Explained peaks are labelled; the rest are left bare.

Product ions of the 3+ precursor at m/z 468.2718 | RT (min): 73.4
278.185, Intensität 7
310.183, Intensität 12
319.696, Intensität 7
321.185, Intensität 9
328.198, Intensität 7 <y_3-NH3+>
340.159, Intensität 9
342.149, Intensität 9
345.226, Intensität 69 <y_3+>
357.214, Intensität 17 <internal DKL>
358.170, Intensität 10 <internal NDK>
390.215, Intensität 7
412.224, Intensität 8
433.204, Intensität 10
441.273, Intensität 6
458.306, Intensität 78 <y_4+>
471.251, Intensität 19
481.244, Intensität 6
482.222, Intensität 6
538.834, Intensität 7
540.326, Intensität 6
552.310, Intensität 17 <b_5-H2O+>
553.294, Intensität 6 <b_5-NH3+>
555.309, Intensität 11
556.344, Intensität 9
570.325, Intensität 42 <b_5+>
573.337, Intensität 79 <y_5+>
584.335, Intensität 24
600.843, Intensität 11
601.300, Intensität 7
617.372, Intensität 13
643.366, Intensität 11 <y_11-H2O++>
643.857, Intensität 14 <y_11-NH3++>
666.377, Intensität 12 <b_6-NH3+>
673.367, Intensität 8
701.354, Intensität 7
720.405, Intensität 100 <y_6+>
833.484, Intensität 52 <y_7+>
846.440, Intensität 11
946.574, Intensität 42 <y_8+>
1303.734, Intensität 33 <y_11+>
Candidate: VNDKLLFDLGLR
Estimated confidence: almost certain, 99%
Modifications: none; Molecular formula: C64H107N17O18; Monoisotopic mass: 1401.7980 Da; Precursor error: -3.2 ppm; Share of listed intensity explained: 72%; Bond coverage: 7 of 11; Taxon: Flavobacterium johnsoniae; Neutral mass: 1401.794 Da; Stretches of unproven order: N2-K4, G10-R12

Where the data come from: The origin of the sample is Flavobacterium johnsoniae. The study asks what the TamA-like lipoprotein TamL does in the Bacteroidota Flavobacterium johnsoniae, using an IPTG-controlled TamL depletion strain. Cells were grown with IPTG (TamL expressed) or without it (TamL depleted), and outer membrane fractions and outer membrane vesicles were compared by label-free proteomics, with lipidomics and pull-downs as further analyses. Sample details: medium: CYE medium. Enzyme used for proteolysis: trypsin. Spectra were acquired on timsTOF Pro.